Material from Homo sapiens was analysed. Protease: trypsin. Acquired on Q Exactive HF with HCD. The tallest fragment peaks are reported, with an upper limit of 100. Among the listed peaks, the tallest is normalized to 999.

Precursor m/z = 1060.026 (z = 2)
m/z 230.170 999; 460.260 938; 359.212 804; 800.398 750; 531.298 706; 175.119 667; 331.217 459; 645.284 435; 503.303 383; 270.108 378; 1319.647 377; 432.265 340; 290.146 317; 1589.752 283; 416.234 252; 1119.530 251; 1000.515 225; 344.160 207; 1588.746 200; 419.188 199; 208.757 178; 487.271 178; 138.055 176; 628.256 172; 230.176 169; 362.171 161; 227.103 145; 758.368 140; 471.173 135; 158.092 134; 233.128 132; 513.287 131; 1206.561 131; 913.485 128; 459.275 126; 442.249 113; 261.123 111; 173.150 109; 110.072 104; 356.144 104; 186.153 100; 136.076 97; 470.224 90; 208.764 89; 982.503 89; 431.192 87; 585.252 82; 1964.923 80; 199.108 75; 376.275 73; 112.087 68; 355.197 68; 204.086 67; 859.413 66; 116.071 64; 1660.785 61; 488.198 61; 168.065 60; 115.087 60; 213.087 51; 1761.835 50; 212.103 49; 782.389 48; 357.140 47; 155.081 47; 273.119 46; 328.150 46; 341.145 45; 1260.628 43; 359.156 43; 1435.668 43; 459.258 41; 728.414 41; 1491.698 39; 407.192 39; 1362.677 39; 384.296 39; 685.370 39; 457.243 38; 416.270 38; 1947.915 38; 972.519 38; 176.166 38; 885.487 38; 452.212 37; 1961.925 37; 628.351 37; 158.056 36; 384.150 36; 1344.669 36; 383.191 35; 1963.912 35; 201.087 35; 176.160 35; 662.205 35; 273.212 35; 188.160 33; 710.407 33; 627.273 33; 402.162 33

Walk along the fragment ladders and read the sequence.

The precursor ion (m/z 1060.026, charge 2+) has a neutral mass of 2118.037 Da.

From the C-terminus, the y series, with water plus one proton (19.018) as its origin:
y1 175.119: +156.101 = R
y2 290.146: +115.027 = D
y3 419.188: +129.042 = E
y5 645.284: +226.096 = a gap consistent with E + P
y6 758.368: +113.084 = L/I
y7 859.413: +101.045 = T
y9 1119.530: +260.117 = a gap consistent with L/I + M(+15.99), or P + Y
y10 1206.561: +87.031 = S
y11 1319.647: +113.086 = L/I
y13 1491.698: +172.051 = a gap consistent with D + G
y14 1588.746: +97.048 = P
From the last y ion to the intact peptide (MH+): 530.30 = a stretch that the mass alone does not identify

b series read N-terminus first; origin at a proton (1.007):
b1 359.212: +358.205 = E with the terminal +229.16
b2 460.260: +101.048 = T
b3 531.298: +71.038 = A
b4 628.351: +97.053 = P
b5 685.370: +57.019 = G
b6 800.398: +115.028 = D
b7 913.485: +113.087 = L/I
b8 1000.515: +87.030 = S
b10 1260.628: +260.113 = a gap consistent with L/I + M(+15.99), or P + Y

Partial sequence: [TMT6plex]-ETAPGDLS<260.113>TL<226.096>EDR. Mass does not tell L from I, so L stands for either.

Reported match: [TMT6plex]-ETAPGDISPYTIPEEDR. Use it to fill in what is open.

260.113: PY, 260.116 by calculation
226.096: PE, 226.095 by calculation
Whole peptide: calculated 2118.032 Da, measured 2118.037.

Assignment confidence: almost certain
Ion assignments: 230.17 is cleaved tag, 460.26 is b2, 359.21 is b1, 800.40 is b6, 531.30 is b3, 175.12 is y1, 331.22 is a1, 645.28 is y5, 503.30 is a3, 270.11 is int. PGD, 1319.65 is y11, 432.27 is a2, 290.15 is y2, 1589.75 is y14 M+1, 1119.53 is y9, 1000.52 is b8, 344.16 is int. PYT-H2O, 1588.75 is y14, 419.19 is y3, 628.26 is y5-NH3, 362.17 is int. PYT, 227.10 is int. PE, 758.37 is y6, 471.17 is int. PEED, 158.09 is y1-NH3, 233.13 is int. PY-CO, 513.29 is b3-H2O, 1206.56 is y10, 913.49 is b7, 442.25 is b2-H2O, 261.12 is int. PY, 356.14 is int. PEE, 136.08 is imm. Y, 470.22 is int. PGDIS, 982.50 is b8-H2O, 199.11 is int. PE-CO, 112.09 is imm. R-NH3, 859.41 is y7, 782.39 is b6-H2O, 155.08 is int. PG, 273.12 is y2-NH3, 341.15 is int. APGD, 1260.63 is b10, 1491.70 is y13, 685.37 is b5, 972.52 is a8, 885.49 is a7, 628.35 is b4, 383.19 is int. PGDI, 627.27 is y5-H2O, 402.16 is y3-NH3